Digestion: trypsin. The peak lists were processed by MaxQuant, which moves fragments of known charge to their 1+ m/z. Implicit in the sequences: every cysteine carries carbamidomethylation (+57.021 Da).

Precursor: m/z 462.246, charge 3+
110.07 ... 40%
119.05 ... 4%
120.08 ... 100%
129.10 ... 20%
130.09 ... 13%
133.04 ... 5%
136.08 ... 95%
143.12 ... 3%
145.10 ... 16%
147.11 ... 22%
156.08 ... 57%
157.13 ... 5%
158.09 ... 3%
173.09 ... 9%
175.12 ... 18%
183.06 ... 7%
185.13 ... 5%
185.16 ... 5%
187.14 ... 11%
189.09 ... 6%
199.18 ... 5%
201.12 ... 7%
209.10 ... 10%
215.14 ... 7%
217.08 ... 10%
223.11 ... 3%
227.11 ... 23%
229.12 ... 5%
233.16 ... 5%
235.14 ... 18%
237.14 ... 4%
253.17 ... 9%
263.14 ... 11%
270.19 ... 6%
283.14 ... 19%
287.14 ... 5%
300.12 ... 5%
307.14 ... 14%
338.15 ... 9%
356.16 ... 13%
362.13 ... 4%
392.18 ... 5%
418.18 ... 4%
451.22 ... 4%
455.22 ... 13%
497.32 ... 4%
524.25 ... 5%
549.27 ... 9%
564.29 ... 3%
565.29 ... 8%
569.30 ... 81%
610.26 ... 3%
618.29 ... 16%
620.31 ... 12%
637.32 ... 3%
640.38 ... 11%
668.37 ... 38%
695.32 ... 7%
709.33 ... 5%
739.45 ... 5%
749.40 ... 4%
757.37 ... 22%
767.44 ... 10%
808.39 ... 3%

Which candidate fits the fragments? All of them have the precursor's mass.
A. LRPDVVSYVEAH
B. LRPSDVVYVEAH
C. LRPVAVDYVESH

Result: B, LRPSDVVYVEAH. Match counts for b and y ions: 7 for A, 9 for B and 2 for C.

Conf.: near certain
Peaks accounted for: 136.08 Y immonium, 569.30 b5, 156.08 y1, 110.07 H immonium, 668.37 b6, 227.11 y2, 175.12 b3-H2O++, 235.14 int. VY-CO, 618.29 y5, 455.22 y4, 356.16 y3, 640.38 a6, 263.14 int. VY, 767.44 b7, 209.10 y2-H2O, 253.17 b2-NH3, 549.27 y10-H2O++, 338.15 y3-H2O, 201.12 int. VE-CO, 270.19 b2, 229.12 int. VE, 300.12 int. PSD, 392.18 int. YVE